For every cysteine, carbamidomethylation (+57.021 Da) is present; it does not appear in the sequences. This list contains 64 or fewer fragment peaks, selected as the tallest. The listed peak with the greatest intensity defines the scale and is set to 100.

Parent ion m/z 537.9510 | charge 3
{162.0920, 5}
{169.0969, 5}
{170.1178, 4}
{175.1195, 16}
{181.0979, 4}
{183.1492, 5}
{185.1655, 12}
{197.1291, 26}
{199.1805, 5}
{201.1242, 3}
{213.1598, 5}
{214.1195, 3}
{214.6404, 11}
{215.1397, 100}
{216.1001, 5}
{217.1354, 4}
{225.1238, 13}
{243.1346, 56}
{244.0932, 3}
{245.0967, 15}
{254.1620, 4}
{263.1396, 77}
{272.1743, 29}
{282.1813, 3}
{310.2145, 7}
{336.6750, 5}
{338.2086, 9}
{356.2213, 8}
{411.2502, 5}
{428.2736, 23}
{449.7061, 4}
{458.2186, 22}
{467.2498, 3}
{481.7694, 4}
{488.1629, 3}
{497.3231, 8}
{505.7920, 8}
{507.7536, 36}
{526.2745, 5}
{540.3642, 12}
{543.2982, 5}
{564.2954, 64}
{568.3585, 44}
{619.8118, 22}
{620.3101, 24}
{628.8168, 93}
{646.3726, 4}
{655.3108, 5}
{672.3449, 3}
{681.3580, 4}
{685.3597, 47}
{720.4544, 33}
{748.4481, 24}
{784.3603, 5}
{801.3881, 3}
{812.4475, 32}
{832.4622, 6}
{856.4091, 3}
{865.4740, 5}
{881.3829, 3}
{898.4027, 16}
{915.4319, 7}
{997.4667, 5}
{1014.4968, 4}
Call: ELIELVNEEDRPR
Confidence in the match: almost certain
Other possibilities: none
PTMs: none
Formula: C68H114N20O25
Matched intensity: 65%
Cleavages seen: 11 of 12
Observed mass: 1610.831 Da
Stretches of unproven order: E1-L2
Annotated peaks: y1 175.1195 | int LV-CO 185.1655 | int LV 213.1598 | int VN 214.1195 | y3++ 214.6404 | a2 215.1397 | int NE-CO 216.1001 | b2-H2O 225.1238 | b2 243.1346 | int NE 244.0932 | y2-H2O 254.1620 | y2 272.1743 | y5++ 336.6750 | b3-H2O 338.2086 | b3 356.2213 | y3-NH3 411.2502 | y3 428.2736 | y7-NH3++ 449.7061 | y7++ 458.2186 | b4-H2O 467.2498 | int NEED 488.1629 | y8++ 507.7536 | y4-NH3 526.2745 | y4 543.2982 | y9++ 564.2954 | y10-H2O++ 619.8118 | y10-H2O++ 13C 620.3101 | y10++ 628.8168 | y5 672.3449 | y11++ 685.3597 | y6-NH3 784.3603 | y6 801.3881 | y7-NH3 898.4027 | y7 915.4319 | y8-NH3 997.4667 | y8 1014.4968

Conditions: Source species: Bombyx mori. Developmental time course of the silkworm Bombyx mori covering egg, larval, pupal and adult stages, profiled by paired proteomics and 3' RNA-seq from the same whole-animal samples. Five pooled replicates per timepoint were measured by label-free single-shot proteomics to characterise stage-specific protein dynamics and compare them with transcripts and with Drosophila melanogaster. Peptides were produced with trypsin as the protease. The mass spectrometer used was Orbitrap Exploris 480, with HCD as the fragmentation method.